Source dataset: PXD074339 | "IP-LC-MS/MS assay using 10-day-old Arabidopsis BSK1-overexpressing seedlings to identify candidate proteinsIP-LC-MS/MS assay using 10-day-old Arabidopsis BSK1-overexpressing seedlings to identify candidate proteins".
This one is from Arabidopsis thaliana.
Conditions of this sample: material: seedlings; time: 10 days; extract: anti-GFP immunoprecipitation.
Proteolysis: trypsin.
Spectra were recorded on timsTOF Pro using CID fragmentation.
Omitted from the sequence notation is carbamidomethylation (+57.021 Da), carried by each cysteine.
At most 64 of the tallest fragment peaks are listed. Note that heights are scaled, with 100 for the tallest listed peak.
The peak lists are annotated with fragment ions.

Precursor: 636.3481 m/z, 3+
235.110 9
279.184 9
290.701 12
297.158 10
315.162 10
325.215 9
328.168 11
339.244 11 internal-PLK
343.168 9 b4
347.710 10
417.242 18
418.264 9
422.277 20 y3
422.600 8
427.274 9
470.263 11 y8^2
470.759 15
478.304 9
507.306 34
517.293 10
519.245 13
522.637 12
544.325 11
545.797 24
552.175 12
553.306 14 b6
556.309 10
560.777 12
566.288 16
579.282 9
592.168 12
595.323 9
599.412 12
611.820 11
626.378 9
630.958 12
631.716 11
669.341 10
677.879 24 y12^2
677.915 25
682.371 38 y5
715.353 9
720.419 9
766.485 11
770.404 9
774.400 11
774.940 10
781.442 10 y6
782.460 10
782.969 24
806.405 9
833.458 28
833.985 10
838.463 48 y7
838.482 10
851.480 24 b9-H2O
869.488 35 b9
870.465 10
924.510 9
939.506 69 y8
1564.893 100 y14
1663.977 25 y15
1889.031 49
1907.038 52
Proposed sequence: EGGVPLKSTVTGVEMFKK
Estimated confidence: confident
Mods: none
Theoretical neutral mass: 1906.0234 Da
Error: -0.5 ppm
Matched intensity: 39%
Backbone bonds with an ion: 9 of 17
Observed mass: 1906.022 Da